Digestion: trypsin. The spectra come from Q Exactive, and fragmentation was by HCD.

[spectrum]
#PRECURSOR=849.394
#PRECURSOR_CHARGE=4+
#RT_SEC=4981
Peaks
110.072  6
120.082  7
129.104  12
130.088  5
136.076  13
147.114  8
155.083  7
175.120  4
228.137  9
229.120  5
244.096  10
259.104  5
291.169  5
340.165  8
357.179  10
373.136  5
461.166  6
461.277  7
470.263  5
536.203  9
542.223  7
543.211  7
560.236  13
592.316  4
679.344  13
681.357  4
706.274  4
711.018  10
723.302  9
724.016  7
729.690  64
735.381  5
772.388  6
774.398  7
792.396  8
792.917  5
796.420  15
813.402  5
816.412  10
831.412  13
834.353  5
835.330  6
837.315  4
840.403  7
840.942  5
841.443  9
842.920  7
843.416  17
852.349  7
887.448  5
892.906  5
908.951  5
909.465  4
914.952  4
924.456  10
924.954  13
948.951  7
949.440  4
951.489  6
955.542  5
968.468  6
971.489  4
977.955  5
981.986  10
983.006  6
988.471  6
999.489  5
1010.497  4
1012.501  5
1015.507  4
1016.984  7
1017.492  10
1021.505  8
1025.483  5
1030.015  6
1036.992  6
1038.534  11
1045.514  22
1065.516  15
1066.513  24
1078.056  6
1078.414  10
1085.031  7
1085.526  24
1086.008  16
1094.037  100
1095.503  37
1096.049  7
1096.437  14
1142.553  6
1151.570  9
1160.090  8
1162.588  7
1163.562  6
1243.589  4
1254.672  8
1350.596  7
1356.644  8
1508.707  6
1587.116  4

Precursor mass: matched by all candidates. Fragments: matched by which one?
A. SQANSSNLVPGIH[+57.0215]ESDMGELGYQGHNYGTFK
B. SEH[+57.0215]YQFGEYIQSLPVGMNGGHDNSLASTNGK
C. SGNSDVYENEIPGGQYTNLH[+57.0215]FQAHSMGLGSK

Select C (SGNSDVYENEIPGGQYTNLH[+57.0215]FQAHSMGLGSK). Matched b and y ions by option: 1 for A, 1 for B and 24 for C.

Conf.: 0.90
Ions assigned: y1 (147.114) | y3 (291.169) | y5 (461.277) | y6 (592.316) | y7 (679.344) | y8 (816.412) | y9 (887.448) | y10 (1015.507) | y11 (1162.588) | y12 (1356.644) | y13++ (735.381) | y14++ (792.396) | y15++ (842.920) | y16++ (924.456) | y17++ (988.471) | y18++ (1016.984) | y19++ (1045.514) | y20++ (1094.037) | y20+++ (729.690) | b3 (259.104) | b5 (461.166) | b6 (560.236) | b7 (723.302) | b8 (852.349) | y1-H2O (129.104) | y1-NH3 (130.088) | y19-NH3++ (1036.992) | y20-H2O++ (1085.031) | y20-NH3++ (1085.526) | b6-H2O (542.223) | b6-NH3 (543.211) | b7-NH3 (706.274) | b8-NH3 (835.330) | b10-NH3 (1078.414) | int. PG (155.083) | int. NL (228.137) | int. EN (244.096) | int. PGGQ (340.165) | int. NEI (357.179) | int. ENE (373.136) | int. YENE (536.203) | H immonium (110.072) | F immonium (120.082) | Y immonium (136.076) | y16++ iso1 (924.954) | y18++ iso1 (1017.492)